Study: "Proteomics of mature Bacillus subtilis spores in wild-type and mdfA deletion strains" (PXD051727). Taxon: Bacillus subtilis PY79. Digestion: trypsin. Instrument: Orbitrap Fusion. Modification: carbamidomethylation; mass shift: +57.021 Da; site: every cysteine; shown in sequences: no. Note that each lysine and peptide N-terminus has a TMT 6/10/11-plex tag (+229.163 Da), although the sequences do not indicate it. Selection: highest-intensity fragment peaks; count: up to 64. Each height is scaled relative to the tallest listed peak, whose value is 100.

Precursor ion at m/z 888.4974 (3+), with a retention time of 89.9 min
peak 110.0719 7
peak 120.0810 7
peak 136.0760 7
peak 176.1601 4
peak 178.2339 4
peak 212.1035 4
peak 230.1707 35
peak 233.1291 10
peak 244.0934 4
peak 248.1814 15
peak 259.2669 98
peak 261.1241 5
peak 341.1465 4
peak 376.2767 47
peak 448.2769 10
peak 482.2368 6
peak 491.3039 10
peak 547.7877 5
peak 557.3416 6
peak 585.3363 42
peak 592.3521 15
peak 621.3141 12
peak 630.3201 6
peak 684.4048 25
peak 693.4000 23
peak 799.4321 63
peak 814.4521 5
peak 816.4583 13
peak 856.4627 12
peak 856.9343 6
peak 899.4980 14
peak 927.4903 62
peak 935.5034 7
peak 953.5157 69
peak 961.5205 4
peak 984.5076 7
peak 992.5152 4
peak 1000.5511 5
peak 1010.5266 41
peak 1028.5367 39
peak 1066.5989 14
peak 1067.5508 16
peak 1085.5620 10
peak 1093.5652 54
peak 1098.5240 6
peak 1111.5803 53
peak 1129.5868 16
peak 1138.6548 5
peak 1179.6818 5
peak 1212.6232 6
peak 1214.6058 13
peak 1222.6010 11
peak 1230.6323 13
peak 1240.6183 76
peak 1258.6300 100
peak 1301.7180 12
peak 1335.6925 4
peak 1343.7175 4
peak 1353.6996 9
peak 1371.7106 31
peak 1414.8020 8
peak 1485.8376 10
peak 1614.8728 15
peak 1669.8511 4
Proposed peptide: AFHVDQTTELLILPYTTDK (confidence 99%)
Modified residues: only the fixed ones | Elemental formula: C117[13C]8H197N25[15N]2O36 | Matched intensity: 70% | Cleavages seen: 17 of 18 | Source protein: Teichoic acid poly(glycerol phosphate) polymerase (tagF, P13485) | Protein positions: 140-158 | Species: Bacillus subtilis | Residues the ladder does not order: A1-F2
Ion assignments:
  110.0719 immonium H
  120.0810 immonium F
  136.0760 immonium Y
  230.1707 cleaved tag
  233.1291 internal-PY-28
  244.0934 internal-DQ
  261.1241 internal-PY
  376.2767 y1
  448.2769 b2
  491.3039 y2
  557.3416 a3
  585.3363 b3
  592.3521 y3
  684.4048 b4
  693.4000 y4
  799.4321 b5
  856.4627 y5
  899.4980 a6
  927.4903 b6
  935.5034 y6-18
  953.5157 y6
  1010.5266 b7-18
  1028.5367 b7
  1066.5989 y7
  1111.5803 b8-18
  1129.5868 b8
  1179.6818 y8
  1230.6323 a9
  1240.6183 b9-18
  1258.6300 b9
  1343.7175 a10
  1353.6996 b10-18
  1371.7106 b10